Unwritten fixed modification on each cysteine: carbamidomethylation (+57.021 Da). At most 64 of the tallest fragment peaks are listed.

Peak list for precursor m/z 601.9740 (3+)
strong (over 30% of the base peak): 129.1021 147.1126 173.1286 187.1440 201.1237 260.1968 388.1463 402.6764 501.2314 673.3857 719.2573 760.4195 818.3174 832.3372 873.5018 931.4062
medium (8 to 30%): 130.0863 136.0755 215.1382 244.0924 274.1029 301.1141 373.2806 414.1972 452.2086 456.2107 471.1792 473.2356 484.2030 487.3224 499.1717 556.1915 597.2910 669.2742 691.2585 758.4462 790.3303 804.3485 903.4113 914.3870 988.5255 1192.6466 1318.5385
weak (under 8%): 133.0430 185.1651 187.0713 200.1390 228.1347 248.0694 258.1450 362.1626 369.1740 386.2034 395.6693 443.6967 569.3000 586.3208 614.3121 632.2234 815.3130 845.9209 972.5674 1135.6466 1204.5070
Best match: ISCNHGYVLSGENIIK (0.99)
Modified residues: only the fixed ones
Formula: C78H126N22O25S
Calculated monoisotopic mass: 1802.8985 Da
Bonds covered: 12 of 15
Neutral mass: 1802.900 Da
Explained peaks: 760.4195: y7 | 931.4062: b8 | 832.3372: b7 | 673.3857: y6 | 873.5018: y8 | 187.1440: y3^2+ | 260.1968: y2 | 129.1021: y1-H2O | 147.1126: y1 | 388.1463: int SGEN | 173.1286: a2 | 201.1237: b2 | 1192.6466: y11 | 804.3485: a7 | 669.2742: b6 | 130.0863: y1-NH3 | 301.1141: int GEN | 414.1972: int GENI | 487.3224: y4 | 136.0755: Imm-Y | 499.1717: int SCNH | 903.4113: a8 | 244.0924: int EN | 373.2806: y3 | 914.3870: b8-NH3 | 274.1029: int SGE | 972.5674: y9 | 200.1390: int NI-CO | 815.3130: b7-NH3 | 228.1347: int NI | 845.9209: y15^2+ | 258.1450: int LSG | 248.0694: int SC | 187.0713: int GE | 133.0430: Imm-C(cam)

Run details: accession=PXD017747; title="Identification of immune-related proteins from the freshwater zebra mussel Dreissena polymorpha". The analysed material came from Dreissena polymorpha. The proteins had been digested by trypsin. The instrument used was Q Exactive HF.